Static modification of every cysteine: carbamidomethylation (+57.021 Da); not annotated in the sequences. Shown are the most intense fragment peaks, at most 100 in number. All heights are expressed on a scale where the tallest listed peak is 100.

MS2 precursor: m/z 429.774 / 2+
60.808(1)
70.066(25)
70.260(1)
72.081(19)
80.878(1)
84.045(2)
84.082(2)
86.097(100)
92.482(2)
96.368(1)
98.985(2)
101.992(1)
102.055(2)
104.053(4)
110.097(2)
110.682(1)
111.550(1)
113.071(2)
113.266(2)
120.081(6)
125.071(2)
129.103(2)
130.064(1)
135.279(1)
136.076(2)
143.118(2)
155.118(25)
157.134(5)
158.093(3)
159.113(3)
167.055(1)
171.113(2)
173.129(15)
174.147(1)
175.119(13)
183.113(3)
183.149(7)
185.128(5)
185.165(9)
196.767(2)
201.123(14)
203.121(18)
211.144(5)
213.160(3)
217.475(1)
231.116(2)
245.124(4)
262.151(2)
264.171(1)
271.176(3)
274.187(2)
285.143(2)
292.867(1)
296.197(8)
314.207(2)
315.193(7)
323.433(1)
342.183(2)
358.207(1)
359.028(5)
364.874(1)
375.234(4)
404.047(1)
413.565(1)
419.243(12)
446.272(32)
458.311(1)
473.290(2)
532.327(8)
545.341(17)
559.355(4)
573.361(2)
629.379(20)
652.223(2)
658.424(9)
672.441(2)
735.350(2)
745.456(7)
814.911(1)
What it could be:
1. LSLVALSR	99%
Modifications: none; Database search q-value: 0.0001
Labelled peaks:
86.10: imm(L/I)
446.27: y4
72.08: imm(V)
545.34: y5
173.13: a2
201.12: b2
175.12: y1
185.17: int(LV-CO)
658.42: y6
296.20: b3-H2O
745.46: y7
157.13: int(AL-CO)
185.13: int(AL)
245.12: y2-NH3
375.23: y3
183.11: b2-H2O
213.16: int(LV)
158.09: y1-NH3
262.15: y2
314.21: b3
143.12: int(VA-CO)
171.11: int(VA)
264.17: y5-H2O++
358.21: y3-NH3

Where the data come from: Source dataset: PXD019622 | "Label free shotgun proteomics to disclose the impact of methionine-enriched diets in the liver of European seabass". The sample material stems from Dicentrarchus labrax. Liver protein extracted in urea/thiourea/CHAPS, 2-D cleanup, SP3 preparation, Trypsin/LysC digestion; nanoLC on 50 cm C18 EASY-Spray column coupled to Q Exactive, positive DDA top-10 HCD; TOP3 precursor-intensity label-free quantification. Recorded for this sample: material: liver; time: 85 days of feeding. The proteins had been digested by trypsin. Measured on Q Exactive.